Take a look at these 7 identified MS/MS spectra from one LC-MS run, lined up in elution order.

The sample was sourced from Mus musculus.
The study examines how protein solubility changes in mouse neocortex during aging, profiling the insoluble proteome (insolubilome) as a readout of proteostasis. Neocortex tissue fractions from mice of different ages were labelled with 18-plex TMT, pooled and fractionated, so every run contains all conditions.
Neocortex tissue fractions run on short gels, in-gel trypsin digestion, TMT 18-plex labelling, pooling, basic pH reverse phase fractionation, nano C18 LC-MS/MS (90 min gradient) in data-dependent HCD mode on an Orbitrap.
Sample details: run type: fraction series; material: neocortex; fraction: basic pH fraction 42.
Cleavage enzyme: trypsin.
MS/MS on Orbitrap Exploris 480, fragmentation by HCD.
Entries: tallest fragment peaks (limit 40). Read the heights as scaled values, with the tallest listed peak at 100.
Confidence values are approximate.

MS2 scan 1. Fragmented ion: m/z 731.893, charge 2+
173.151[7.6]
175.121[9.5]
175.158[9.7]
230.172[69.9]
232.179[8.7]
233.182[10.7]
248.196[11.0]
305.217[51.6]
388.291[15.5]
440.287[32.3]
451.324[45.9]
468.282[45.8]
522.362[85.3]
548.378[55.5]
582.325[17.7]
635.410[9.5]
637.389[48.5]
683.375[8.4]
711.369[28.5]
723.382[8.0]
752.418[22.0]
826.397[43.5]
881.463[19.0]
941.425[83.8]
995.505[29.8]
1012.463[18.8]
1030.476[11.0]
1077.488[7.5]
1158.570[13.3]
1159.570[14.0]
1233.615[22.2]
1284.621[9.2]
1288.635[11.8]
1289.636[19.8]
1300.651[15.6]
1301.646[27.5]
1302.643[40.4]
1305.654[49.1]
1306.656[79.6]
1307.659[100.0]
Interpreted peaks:
intact tag	305.217
a1	440.287
y1	451.324
b1	468.282
y2	522.362
b2	582.325
y3	637.389
a3	683.375
b3	711.369
prec-17^2	723.382
y4	752.418
b4	826.397
y5	881.463
b5	941.425
y6	995.505
b6	1012.463
Putative IDs: {"[TMTpro]-YNEDDAK[TMTpro]": "99%"}
From protein: E3 ubiquitin-protein ligase ARIH1 (Arih1, Q9Z1K5) | Position in protein: 390-396 | Organism: Mus musculus

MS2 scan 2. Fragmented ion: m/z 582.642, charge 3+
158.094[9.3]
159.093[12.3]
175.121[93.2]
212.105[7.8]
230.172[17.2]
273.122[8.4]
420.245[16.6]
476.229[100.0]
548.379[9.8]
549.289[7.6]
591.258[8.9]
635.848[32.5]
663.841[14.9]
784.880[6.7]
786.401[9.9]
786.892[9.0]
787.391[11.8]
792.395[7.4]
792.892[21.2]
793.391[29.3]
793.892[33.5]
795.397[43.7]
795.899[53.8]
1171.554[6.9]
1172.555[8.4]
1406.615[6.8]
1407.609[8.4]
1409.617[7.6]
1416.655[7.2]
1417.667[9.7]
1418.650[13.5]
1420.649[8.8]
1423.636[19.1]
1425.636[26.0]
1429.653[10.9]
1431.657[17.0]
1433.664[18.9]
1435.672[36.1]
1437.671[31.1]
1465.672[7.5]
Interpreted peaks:
y1-17	158.094
imm(W)	159.093
y1	175.121
y2-17	273.122
b1	420.245
y3	476.229
b2	549.289
y4	591.258
b6^2	635.848
y8^2	663.841
b8^2	786.401
Putative IDs: {"[TMTpro]-DESSK[TMTpro]DWDR": "99%"}
From protein: Liprin-alpha-3 (Ppfia3, P60469) | Position in protein: 551-559 | Organism: Mus musculus

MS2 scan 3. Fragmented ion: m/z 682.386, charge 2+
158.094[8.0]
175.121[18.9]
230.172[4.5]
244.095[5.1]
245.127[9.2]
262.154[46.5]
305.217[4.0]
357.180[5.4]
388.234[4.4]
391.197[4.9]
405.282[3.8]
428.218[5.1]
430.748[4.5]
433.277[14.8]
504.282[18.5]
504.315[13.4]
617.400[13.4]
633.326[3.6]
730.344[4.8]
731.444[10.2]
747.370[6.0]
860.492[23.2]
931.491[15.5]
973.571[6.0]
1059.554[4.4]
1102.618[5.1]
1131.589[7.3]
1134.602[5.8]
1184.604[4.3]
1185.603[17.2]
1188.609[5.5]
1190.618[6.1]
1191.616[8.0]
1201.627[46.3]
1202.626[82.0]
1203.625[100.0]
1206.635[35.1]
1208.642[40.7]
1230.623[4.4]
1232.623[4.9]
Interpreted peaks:
y1-17	158.094
y1	175.121
y2-17	245.127
y2	262.154
intact tag	305.217
internal-LNE	357.180
y3	391.197
a1	405.282
internal-ALNE	428.218
b1	433.277
y4	504.282
b2	504.315
b3	617.400
y5	633.326
y6-17	730.344
b4	731.444
y6	747.370
b5	860.492
y8	931.491
b6	973.571
b7	1102.618
Putative IDs: {"[TMTpro]-QALNEIESR": "99%"}
From protein: Syntaxin-2 (Stx2, Q00262) | Position in protein: 190-198 | Organism: Mus musculus

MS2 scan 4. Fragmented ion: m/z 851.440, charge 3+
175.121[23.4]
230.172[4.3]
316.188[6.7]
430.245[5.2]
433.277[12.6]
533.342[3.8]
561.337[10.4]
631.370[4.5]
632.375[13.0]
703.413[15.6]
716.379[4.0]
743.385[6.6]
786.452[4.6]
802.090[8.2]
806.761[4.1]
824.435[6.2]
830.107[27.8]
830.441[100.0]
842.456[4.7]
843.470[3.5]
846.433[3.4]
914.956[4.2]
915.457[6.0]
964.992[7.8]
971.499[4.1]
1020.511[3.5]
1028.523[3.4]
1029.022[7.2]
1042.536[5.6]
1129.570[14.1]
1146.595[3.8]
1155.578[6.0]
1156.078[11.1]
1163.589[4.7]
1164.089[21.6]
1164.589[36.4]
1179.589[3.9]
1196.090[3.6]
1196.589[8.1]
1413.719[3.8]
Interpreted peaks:
y1	175.121
y5^2	316.188
y7^2	430.245
b1	433.277
a2	533.342
b2	561.337
y5	631.370
b3	632.375
b4	703.413
y6-17	743.385
b5-64	786.452
prec-64^3	830.107
y7-17	842.456
b6-64	843.470
y8-17	971.499
y9-17	1042.536
y10-17	1129.570
y10	1146.595
b9	1179.589
y13-17	1413.719
Putative IDs: {"[TMTpro]-QQAAM[Oxidation]GSQGNLSAEVEQATRR": "90%"}
From protein: V-type proton ATPase subunit G 2 (Atp6v1g2, Q9WTT4) | Position in protein: 59-79 | Organism: Mus musculus

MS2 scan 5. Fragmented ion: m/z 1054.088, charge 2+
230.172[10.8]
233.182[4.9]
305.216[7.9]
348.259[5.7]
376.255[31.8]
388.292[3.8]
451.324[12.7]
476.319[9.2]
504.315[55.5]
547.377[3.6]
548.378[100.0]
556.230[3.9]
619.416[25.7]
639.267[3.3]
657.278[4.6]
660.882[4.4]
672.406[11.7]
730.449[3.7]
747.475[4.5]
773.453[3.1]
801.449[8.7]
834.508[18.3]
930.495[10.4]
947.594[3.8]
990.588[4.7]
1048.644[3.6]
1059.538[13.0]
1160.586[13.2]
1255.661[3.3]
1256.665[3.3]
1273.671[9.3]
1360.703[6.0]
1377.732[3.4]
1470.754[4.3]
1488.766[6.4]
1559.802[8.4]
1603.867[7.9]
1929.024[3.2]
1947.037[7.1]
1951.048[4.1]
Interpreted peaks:
intact tag	305.216
a1	348.259
b1	376.255
y1	451.324
a2	476.319
b2	504.315
y2	548.378
internal-PAEEE	556.230
y3	619.416
internal-PAEEET	657.278
b4	672.406
y4-17	730.449
y4	747.475
a5	773.453
b5	801.449
y5	834.508
b6	930.495
y6	947.594
y7	1048.644
b7	1059.538
b8	1160.586
b9-18	1255.661
b9-18 iso1	1256.665
b9	1273.671
b10	1360.703
b11-18	1470.754
b11	1488.766
b12	1559.802
y12	1603.867
Putative IDs: {"[TMTpro]-AQPAEEETLSQAPK[TMTpro]": "99%"}
From protein: Rho guanine nucleotide exchange factor 25 (Arhgef25, Q9CWR0) | Position in protein: 174-187 | Organism: Mus musculus

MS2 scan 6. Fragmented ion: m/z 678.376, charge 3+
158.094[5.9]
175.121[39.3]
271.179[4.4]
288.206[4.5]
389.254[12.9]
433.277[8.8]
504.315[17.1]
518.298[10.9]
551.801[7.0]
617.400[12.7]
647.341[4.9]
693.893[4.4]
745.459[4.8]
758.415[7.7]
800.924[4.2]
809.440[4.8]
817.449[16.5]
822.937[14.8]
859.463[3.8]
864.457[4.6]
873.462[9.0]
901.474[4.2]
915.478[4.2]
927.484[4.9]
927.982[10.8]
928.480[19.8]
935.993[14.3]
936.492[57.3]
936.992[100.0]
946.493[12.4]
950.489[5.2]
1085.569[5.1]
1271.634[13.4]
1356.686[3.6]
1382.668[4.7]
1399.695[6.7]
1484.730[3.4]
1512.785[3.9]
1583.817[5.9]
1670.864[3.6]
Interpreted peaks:
y1-17	158.094
y1	175.121
y2-17	271.179
y2	288.206
y3	389.254
b1	433.277
b2	504.315
y4	518.298
y9^2	551.801
b3	617.400
y5	647.341
b10^2	693.893
b4	745.459
b11^2	758.415
y14^2	800.924
y7	817.449
b12^2	822.937
b13-18^2	864.457
b13^2	873.462
y8-18	928.480
y8	946.493
y9-17	1085.569
y11-17	1271.634
y12-17	1399.695
y13-17	1512.785
y14-17	1583.817
Putative IDs: {"[TMTpro]-QALQGEREGLEETLR": "99%"}
From protein: Neurofilament light polypeptide (Nefl, P08551) | Position in protein: 158-172 | Organism: Mus musculus

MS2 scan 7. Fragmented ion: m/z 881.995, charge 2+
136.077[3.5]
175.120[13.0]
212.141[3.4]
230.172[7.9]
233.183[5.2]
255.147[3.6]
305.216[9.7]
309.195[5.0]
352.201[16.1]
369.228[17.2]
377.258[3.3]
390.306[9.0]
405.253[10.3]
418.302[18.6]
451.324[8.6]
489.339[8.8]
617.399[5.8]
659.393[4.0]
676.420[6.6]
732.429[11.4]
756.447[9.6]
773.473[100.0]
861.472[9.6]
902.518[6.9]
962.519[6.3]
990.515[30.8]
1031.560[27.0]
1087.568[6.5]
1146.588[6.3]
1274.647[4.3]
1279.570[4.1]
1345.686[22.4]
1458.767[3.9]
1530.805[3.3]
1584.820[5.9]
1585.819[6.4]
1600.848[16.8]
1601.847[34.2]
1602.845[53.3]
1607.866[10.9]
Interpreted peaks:
y1	175.120
y2-17	255.147
intact tag	305.216
y3-17	352.201
y3	369.228
a1	390.306
internal-PPPL	405.253
b1	418.302
b2	489.339
b3	617.399
y6-17	659.393
y6	676.420
b4	732.429
y7-17	756.447
y7	773.473
b5	861.472
y8	902.518
a6	962.519
b6	990.515
y9	1031.560
b7	1087.568
y10	1146.588
y11	1274.647
y12	1345.686
Putative IDs: {"[TMTpro]-LAQDEEPPPLPPR": "99%"}
From protein: Spermatogenesis-associated protein 2-like protein (Spata2l, Q8BNN1) | Position in protein: 203-215 | Organism: Mus musculus